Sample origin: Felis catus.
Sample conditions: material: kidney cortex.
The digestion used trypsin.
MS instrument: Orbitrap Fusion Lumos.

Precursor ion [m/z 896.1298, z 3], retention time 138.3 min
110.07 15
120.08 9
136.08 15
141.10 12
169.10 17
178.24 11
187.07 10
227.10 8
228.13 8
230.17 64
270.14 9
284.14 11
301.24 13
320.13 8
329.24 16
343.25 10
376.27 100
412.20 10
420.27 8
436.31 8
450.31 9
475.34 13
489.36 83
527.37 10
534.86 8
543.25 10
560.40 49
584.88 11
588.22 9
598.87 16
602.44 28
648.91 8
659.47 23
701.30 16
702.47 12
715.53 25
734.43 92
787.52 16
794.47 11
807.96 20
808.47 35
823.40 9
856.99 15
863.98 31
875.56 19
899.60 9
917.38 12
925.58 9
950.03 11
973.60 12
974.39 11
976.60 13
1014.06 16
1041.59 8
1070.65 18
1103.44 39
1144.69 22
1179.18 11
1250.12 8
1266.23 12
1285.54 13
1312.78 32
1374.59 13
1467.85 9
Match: HMGFDISEGEVTAPAPATC(cam)LILK(tmt) (firm, 99%)
Mods: carbamidomethylation on C19 and a TMT 6/10/11-plex tag on K23 | Theoretical neutral mass: 2685.3709 Da | Mass error: -1.2 ppm | Cleavages seen: 14 of 22 | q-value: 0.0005 | Taxon: Felis catus | Order not shown by the fragments: H1-D5, V11-A13, P14-A15, P16-A17
Peak labels: 376.27 = y1; 734.43 = y12-NH3++; 489.36 = y2; 230.17 = tag ion; 1103.44 = b10; 1312.78 = y10; 602.44 = y3; 715.53 = y4; 1144.69 = y8; 875.56 = y5; 169.10 = int(AP); 701.30 = b6; 110.07 = imm. H; 856.99 = y14++; 976.60 = y6; 1374.59 = b13; 1285.54 = b12-H2O; 917.38 = b8; 141.10 = int(AP-CO); 950.03 = y16++; 974.39 = b9; 543.25 = int(PATC(cam)L); 187.07 = int(EG); 270.14 = int(TAP); 588.22 = b5; 120.08 = imm. F; 1467.85 = y12-NH3